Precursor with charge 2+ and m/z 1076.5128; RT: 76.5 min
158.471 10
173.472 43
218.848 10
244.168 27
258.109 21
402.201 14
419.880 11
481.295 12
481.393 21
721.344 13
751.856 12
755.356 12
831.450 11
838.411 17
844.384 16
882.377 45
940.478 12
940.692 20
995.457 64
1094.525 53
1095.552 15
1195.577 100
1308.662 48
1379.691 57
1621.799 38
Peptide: TTAQEGGQALTVIC[+58.0055]SDFQPK - 99%
Modified residues: carboxymethylation on C14 | Chemical formula: C91H146N24O34S | Monoisotopic mass: 2151.0154 Da | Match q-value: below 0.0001 | Source protein: T-cell surface glycoprotein CD5 (Cd5, P13379) | Residues whose order the peaks leave open: T1-Q4, G6-Q8, S15-Q18, P19-K20
Explained peaks: 244.168 -> y2; 258.109 -> QE internal; 402.201 -> b4; 721.344 -> y6; 844.384 -> b9; 882.377 -> y7; 995.457 -> y8; 1094.525 -> y9; 1195.577 -> y10; 1308.662 -> y11; 1379.691 -> y12; 1621.799 -> y15

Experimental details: This one is from Mus musculus. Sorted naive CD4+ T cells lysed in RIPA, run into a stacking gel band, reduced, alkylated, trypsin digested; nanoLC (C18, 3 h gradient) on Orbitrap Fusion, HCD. The sample: material: CD4+ T cells. The enzyme used for digestion was trypsin. The instrument in this experiment was Orbitrap Fusion.